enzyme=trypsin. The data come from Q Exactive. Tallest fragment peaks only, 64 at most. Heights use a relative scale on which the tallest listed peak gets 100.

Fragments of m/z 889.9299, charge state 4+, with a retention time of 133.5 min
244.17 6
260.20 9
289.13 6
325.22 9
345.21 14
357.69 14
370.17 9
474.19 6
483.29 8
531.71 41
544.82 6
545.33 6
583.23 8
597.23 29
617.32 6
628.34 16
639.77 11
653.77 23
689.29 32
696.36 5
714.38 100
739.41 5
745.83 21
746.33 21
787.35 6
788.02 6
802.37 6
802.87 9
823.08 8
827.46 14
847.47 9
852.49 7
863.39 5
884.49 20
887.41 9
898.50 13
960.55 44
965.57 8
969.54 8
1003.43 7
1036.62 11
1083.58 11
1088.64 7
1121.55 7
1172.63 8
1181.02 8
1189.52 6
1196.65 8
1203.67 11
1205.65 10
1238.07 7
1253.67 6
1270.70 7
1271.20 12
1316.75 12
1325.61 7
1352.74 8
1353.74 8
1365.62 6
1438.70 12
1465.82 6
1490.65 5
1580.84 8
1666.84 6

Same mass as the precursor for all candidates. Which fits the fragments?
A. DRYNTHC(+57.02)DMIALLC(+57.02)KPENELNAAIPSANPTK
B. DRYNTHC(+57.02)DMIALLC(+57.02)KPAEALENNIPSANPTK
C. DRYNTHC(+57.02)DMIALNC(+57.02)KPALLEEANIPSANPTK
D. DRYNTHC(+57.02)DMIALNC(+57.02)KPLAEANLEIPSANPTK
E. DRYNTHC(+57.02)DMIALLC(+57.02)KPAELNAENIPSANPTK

Answer: A, DRYNTHC(+57.02)DMIALLC(+57.02)KPENELNAAIPSANPTK.

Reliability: 99%
Peak identities: internal C(+57.02)K (289.13) | y3 (345.21) | y7(2+) (357.69) | internal PSAN (370.17) | b7(2+) (474.19) | b8(2+) (531.71) | b9(2+) (597.23) | y6 (617.32) | b10(2+) (653.77) | b11(2+) (689.29) | y7-18 (696.36) | y7 (714.38) | b12(2+) (745.83) | b12(2+) isotope (746.33) | b6 (787.35) | b13(2+) (802.37) | b13(2+) isotope (802.87) | y8 (827.46) | b21(3+) (863.39) | y9 (898.50) | y10 (969.54) | y11 (1083.58) | b19(2+) (1181.02) | y12 (1196.65) | b23(2+) (1365.62) | b12 (1490.65)
Probable co-eluting peptide: KPVSAQQLLAC(+57.02)GVLDKPTFNQLIK (3+, m/z 890.17): y2 (260.20) | b3 (325.22) | b5 (483.29) | b7 (739.41) | b8 (852.49) | y8 (960.55) | b9 (965.57) | b10 (1036.62) | y9 (1088.64) | y10 (1203.67) | y11 (1316.75) | b13 (1352.74) | b14 (1465.82) | b15 (1580.84)